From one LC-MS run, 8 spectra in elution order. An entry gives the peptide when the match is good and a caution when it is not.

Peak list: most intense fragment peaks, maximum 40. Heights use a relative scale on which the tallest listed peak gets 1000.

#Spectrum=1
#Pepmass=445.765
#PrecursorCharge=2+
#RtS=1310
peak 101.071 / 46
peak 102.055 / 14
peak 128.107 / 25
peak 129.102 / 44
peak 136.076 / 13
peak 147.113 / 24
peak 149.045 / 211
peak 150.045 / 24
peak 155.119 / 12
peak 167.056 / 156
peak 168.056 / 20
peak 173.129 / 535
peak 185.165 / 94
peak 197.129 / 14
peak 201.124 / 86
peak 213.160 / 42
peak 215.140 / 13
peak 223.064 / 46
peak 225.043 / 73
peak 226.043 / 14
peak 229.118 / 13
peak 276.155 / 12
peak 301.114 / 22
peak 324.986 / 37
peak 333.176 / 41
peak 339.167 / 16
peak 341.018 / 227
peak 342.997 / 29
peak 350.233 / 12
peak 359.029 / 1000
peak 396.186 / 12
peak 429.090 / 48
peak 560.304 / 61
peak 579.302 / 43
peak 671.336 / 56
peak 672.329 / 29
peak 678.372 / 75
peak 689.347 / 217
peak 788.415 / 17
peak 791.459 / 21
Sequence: VLVNDAQK(+4)
Assignment confidence: more likely than not, 65%
Alternatives: none found
Peak annotations: a2 185.165, y6 678.372, imm Q 101.071, y5 579.302, b2 213.160, y7 791.459, y3 350.233

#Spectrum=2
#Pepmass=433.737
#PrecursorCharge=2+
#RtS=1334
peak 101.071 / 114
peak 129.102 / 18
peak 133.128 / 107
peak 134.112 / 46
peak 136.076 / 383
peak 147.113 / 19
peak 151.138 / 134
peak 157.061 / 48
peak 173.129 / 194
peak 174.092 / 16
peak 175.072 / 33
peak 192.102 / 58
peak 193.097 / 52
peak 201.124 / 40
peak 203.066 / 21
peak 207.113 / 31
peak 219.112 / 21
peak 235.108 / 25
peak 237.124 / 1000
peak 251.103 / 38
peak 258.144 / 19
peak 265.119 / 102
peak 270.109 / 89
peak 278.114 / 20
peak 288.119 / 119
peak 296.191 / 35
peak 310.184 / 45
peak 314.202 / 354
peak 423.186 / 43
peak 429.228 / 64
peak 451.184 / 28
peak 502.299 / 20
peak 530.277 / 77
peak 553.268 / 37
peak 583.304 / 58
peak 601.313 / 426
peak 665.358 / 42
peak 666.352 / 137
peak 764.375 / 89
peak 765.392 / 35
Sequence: unidentified

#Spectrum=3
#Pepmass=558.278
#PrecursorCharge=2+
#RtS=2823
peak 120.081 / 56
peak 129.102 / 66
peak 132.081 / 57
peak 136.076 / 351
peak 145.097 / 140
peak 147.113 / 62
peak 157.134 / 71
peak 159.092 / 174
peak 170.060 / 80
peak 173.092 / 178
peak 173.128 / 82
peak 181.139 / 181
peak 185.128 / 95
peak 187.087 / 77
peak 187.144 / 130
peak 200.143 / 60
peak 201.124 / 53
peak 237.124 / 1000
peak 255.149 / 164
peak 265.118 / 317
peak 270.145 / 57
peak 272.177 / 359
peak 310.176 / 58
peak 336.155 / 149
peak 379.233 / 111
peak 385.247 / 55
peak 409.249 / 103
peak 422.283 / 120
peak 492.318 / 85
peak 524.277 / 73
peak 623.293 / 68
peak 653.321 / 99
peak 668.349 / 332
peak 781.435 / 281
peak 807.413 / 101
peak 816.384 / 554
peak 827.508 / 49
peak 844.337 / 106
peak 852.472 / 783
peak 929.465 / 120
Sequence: WIYEDVER(+6)
Assignment confidence: almost certain, 99%
Alternatives: none found
Stretches of unproven order: none
Peak annotations: y6 816.384, a2 272.177, imm Y 136.076, y1 181.139, imm W 159.092, y7 929.465, y3 409.249, y5 653.321, y4 524.277, y2 310.176

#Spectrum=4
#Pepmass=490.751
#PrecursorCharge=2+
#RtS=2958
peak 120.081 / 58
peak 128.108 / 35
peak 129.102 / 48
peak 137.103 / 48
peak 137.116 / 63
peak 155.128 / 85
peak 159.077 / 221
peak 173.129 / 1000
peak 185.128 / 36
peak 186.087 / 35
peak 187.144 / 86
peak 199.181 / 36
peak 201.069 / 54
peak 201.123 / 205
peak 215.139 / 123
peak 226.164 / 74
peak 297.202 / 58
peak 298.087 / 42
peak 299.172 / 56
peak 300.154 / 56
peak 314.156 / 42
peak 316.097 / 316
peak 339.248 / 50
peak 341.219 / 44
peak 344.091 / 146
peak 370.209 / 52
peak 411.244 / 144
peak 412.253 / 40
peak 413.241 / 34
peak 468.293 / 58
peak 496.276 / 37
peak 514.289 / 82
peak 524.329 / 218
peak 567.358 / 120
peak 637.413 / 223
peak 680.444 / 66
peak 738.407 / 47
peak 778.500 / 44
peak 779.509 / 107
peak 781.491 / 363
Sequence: DC[+125.0477]LINAAK[+8.0142]
Assignment confidence: highly likely, 90%
Alternatives: none found
Peak annotations: a2 316.097, y6 637.413, y5 524.329, b2 344.091, y4 411.244, y1 155.128, y2 226.164, y1-H2O 137.116, y3 297.202, int(INA) 299.172, int(INAA) 370.209, int(LIN) 341.219, int(LINA) 412.253

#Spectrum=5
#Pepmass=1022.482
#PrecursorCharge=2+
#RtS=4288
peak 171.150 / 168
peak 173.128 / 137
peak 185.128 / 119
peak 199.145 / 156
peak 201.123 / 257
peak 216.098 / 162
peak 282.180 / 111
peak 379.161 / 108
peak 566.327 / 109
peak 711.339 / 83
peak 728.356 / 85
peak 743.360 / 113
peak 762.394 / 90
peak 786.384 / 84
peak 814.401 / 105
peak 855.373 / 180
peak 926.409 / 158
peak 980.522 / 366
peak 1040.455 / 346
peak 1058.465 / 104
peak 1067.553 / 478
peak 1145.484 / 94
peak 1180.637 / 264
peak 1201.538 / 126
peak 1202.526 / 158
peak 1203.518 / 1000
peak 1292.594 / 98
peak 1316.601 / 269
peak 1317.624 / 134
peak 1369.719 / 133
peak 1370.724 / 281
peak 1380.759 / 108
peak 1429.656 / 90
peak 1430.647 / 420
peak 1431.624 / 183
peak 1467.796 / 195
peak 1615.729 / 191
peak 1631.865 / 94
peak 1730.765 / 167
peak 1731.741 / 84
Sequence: LSLDGQNIYNAC[+125.0477]C[+125.0477]TLR[+10.0083]
Assignment confidence: highly likely, 90%
Alternatives: none found
Peak annotations: y8 1203.518, y10 1430.647, y7 1040.455, y9 1316.601, b2 201.123, y12 1615.729, y5 855.373, y13 1730.765, y6 926.409, a2 173.128, y1 185.128, b7 728.356, b7-NH3 711.339

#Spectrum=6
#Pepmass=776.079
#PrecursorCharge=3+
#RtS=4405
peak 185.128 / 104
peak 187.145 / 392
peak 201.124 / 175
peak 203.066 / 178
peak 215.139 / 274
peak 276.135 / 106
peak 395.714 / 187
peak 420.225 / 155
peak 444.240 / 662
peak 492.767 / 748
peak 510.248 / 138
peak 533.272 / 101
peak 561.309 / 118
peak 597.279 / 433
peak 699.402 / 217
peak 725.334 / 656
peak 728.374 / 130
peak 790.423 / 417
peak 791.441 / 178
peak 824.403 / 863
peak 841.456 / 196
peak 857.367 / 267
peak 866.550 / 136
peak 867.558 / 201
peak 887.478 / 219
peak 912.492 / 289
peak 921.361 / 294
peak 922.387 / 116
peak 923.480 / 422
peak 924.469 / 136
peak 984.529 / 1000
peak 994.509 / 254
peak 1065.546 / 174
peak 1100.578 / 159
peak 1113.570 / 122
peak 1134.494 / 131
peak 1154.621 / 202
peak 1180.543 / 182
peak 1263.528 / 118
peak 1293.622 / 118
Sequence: TSPPGPAPGPGLALEPPPGLASW(kyn)R
Assignment confidence: less likely, 35%
Alternatives: none found
Peak annotations: y9 984.529, y9^2 492.767, y8^2 444.240, y7 790.423, y8 887.478, y7^2 395.714, b13 1100.578, int(PPGPA) 420.225, y10 1113.570

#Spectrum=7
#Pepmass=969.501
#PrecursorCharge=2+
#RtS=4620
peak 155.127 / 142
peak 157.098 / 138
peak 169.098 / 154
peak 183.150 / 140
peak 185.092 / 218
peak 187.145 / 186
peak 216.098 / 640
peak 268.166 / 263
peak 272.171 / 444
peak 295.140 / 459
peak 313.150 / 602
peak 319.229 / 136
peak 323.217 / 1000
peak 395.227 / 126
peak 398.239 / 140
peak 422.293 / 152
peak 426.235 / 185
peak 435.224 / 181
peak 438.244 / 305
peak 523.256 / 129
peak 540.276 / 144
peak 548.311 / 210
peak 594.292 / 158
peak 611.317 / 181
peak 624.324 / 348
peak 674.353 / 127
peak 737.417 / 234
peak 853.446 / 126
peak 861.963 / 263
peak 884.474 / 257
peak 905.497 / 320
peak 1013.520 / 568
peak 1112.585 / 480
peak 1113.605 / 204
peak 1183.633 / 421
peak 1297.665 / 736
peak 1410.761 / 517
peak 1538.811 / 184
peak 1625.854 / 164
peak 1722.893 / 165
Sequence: TNPSQLNAVEFLWDPAK(+8)
Assignment confidence: almost certain, 99%
Alternatives: none found
Stretches of unproven order: T1-N2, P15-A16
Peak annotations: y3 323.217, y11 1297.665, b2 216.098, b3 313.150, y8 1013.520, y12 1410.761, y9 1112.585, b3-H2O 295.140, y10 1183.633, y5 624.324, y4 438.244, y15^2 861.963, y7 884.474, y6 737.417, int(PS) 185.092, int(PSQL) 426.235, y13 1538.811, int(PSQLNA) 611.317, y15 1722.893, y14 1625.854, int(PA) 169.098, int(PSQLN) 540.276, y1 155.127, int(LNAV) 398.239, int(PS-CO) 157.098, y15-NH3^2 853.446

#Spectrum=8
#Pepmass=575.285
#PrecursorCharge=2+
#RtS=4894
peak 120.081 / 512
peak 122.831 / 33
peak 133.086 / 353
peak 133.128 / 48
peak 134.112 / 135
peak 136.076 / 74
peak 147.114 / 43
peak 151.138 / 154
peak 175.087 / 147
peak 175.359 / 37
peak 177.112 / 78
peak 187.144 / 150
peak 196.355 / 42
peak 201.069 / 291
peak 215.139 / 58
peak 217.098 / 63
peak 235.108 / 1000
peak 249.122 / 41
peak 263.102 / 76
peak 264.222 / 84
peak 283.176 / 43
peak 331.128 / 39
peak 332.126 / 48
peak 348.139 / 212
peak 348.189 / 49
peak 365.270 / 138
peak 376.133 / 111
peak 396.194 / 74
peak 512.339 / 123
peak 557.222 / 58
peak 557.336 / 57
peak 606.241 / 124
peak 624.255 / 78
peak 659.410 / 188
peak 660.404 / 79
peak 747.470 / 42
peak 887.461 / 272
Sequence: DFC[+125.0477]FFTIK[+4.0251]
Assignment confidence: highly likely, 90%
Alternatives: none found
Peak annotations: a2 235.108, imm F 120.081, y6 887.461, int(FC[+125.0477]-CO) 348.139, y5 659.410, y1 151.138, int(TI-CO) 187.144, y3 365.270, y1-NH3 134.112, y4 512.339, int(FC[+125.0477]) 376.133, y2 264.222, b2 263.102, int(FFT) 396.194, int(TI) 215.139, y1-H2O 133.128, int(FT) 249.122

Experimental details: Taxon: Homo sapiens. The study asks how cells tolerate RNA damage caused by the chemotherapeutic nucleoside analogue azacytidine, and identifies RNF25 as a resistance factor and GCN1/GCN2 as mediators of the integrated stress response. Triple-SILAC-labelled HAP1 cells of different genotypes (control AAVS, RNF25, GCN1 or GCN2 knockout) were treated with cytidine or azacytidine for 4 hours. Labels were pooled, and ubiquitylome (diGly) and phosphoproteome enrichments were analysed. Conditions of this sample: strain: HAP1; material: cells; dose: 5 µM; time: 4 hours; extract: diGly (ubiquitin remnant) peptide enrichment. The peptides come from proteins digested with trypsin. Instrument used: Q Exactive Plus. Fragmentation used: HCD.